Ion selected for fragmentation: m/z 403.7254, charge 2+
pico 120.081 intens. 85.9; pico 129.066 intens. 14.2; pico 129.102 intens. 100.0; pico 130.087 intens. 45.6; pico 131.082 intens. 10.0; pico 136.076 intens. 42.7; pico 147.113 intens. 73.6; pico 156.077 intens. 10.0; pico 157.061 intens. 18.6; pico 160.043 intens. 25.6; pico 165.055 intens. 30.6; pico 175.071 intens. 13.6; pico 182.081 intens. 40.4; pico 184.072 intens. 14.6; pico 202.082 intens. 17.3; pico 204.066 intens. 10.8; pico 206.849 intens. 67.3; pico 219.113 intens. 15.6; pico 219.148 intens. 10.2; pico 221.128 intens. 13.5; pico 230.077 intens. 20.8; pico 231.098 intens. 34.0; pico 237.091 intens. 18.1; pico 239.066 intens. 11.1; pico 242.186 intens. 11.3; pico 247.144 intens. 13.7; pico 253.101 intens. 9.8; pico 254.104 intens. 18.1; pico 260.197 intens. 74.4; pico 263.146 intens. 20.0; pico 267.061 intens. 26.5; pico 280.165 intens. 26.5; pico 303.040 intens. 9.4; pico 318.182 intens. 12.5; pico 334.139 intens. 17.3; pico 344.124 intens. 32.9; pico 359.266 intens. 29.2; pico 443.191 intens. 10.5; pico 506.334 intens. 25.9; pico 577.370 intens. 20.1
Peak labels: 147.113 y1, 260.197 y2, 359.266 y3, 506.334 y4, 577.370 y5, 230.077 b2, 129.102 y1-H2O, 130.087 y1-NH3, 242.186 y2-H2O, 202.082 a2, 318.182 internal-AFV, 334.139 internal-DAF, 120.081 immonium F
Ranked matches: {"NDAFVLK": "99%"}
PTMs: none
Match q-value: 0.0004

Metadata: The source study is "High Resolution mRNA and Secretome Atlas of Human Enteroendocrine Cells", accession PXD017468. The sample comes from Homo sapiens. Conditioned medium collected 24 h after 10 µM forskolin stimulation; 10 kDa filtrate peptides desalted by C18 and SCX STAGE tips; nano-LC on Poroshell C18 (95 min gradient), Orbitrap HF-X, data-dependent top-15 HCD. Enzyme used for proteolysis: trypsin. The experiment used HCD for fragmentation.